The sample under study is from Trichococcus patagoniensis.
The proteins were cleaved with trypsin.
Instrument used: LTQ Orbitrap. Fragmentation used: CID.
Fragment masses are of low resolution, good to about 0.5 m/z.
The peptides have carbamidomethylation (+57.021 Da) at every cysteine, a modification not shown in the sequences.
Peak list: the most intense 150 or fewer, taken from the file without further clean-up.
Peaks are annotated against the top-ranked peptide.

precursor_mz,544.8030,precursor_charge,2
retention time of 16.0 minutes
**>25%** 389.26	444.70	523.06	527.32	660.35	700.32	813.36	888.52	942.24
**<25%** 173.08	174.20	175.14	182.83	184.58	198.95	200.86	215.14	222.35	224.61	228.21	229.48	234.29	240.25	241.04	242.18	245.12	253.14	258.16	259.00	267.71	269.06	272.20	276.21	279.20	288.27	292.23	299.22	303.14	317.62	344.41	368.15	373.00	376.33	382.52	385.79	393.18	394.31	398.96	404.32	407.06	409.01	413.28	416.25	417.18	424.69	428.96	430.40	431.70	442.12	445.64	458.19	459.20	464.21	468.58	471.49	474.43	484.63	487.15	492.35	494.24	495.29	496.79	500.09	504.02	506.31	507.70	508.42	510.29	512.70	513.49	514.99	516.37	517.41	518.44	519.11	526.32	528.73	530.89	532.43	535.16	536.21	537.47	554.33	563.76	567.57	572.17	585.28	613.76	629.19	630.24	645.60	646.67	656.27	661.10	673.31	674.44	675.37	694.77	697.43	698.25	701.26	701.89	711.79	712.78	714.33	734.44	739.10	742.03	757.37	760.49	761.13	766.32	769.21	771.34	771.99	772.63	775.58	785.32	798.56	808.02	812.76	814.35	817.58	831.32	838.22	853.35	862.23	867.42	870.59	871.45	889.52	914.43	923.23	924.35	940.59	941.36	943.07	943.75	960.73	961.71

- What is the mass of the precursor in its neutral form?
  (m/z − 1.00728) × 2 = 1087.591 Da.

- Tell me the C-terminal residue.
  Lysine, symbol K.

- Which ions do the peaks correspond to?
  173.08	a2
200.86	b2
258.16	y2-H2O
276.21	y2
389.26	y3
428.96	b4
444.70	y7++
585.28	b5
660.35	y5
700.32	b6
701.26	b6 iso1
813.36	b7
814.35	b7 iso1
888.52	y7
889.52	y7 iso1
942.24	b8
943.07	b8 iso1

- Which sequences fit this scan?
  TVLDRDIEK (confident)

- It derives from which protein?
  Homoserine dehydrogenase (C8U37_10196, A0A2T5IR10), residues 42 to 50.